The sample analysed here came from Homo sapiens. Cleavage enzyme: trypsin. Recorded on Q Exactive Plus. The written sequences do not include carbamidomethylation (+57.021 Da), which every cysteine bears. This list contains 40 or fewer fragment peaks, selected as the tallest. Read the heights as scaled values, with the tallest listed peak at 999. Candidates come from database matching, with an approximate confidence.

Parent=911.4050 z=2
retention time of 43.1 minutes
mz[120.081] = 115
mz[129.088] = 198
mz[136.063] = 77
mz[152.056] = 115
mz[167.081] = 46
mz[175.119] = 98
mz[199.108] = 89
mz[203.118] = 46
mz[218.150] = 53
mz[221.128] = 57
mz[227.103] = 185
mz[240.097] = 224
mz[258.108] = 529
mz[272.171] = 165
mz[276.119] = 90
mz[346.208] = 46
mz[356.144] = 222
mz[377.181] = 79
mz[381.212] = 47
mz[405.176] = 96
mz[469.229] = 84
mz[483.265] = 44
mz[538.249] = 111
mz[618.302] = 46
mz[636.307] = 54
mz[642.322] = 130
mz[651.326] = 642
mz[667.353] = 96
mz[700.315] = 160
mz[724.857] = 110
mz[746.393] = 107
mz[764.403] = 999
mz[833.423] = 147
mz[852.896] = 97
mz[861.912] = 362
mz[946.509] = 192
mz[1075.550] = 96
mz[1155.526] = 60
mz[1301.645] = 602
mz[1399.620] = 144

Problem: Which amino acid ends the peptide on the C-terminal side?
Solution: K, that is, lysine.

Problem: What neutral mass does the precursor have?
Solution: 1820.795 Da, where the mass equals 2 times (m/z − 1.00728).

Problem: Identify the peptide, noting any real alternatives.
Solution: SSTFPEELS(ph)PPSHQAK, 0.99

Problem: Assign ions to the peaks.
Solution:
218.150  y2+ +AK
346.208  y3+ +Q
483.265  y4+ +H
667.353  y6+ +PS
764.403  y7+ +P
1399.620  y12+
700.315  y12++
276.119  b3+ +SST
746.393  y7-H2O+
833.423  y8-H3PO4+
946.509  y9-H3PO4+
1075.550  y10-H3PO4+
1155.526  y10-H2O+
1301.645  y12-H3PO4+
651.326  y12-H3PO4++
724.857  y13-H3PO4++
258.108  b3-H2O+
405.176  b4-H2O+
199.108  internal PE-CO
227.103  internal PE
356.144  internal PEE
469.229  internal PEEL
618.302  internal PPSHQA
120.081  imm(F)

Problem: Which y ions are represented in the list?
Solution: y2, y3, y4, y6, y7 and y12.

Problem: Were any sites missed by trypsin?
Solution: Missed cleavages: none.

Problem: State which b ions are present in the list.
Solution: b3.

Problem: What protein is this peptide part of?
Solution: Nuclear mitotic apparatus protein 1 (NUMA1, Q14980), residues 161 to 176.